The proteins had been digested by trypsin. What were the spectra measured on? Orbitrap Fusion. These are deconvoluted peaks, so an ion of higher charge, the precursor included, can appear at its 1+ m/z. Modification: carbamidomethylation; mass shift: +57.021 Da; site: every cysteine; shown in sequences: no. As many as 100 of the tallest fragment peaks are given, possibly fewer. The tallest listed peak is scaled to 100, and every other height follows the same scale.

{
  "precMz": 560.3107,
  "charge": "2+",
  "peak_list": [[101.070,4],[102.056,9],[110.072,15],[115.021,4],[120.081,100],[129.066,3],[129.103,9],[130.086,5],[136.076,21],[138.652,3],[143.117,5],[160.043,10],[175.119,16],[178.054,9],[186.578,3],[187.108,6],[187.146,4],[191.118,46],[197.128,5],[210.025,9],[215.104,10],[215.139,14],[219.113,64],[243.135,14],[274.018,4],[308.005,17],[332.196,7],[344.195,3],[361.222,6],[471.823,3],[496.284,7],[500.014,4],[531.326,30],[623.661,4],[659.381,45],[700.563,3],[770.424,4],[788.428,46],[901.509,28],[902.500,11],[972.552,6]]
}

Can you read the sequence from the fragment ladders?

The precursor ion at m/z 560.3107 carries charge 2+, so its neutral mass is 1118.607 Da.

Series: y; read from: C-terminus; start: water plus a proton (19.018):
y1 175.119: +156.101 = R
y3 361.222: +186.103 = tentatively S + V, order unknown
y5 531.326: +170.104 = tentatively A + V, or G + L/I, order unknown
y6 659.381: +128.055 = Q
y7 788.428: +129.047 = E
y8 901.509: +113.081 = L/I
y9 972.552: +71.043 = A
Last y ion to MH+: 147.06 = F

b ions: N-terminus first, starting mass one proton (1.007):
b2 219.113: +218.106 = tentatively A + F, order unknown
b3 332.196: +113.083 = L/I

From these steps alone: FALEQ{170.104}{186.103}R. L = Leu or Ile.

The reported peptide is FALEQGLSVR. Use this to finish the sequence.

Gap 170.104 -> GL (170.106)
Gap 186.103 -> SV (186.100)
Calculated mass 1118.608 Da; observed 1118.607 Da.

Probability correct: 99%
Annotated peaks: 101.070 imm(Q), 102.056 imm(E), 120.081 imm(F), 175.119 y1+, 187.108 internal SV, 191.118 a2+, 215.139 internal LE-CO, 219.113 b2+, 243.135 internal LE, 332.196 b3+, 344.195 y3-NH3+, 361.222 y3+, 531.326 y5+, 659.381 y6+, 770.424 y7-H2O+, 788.428 y7+, 901.509 y8+, 972.552 y9+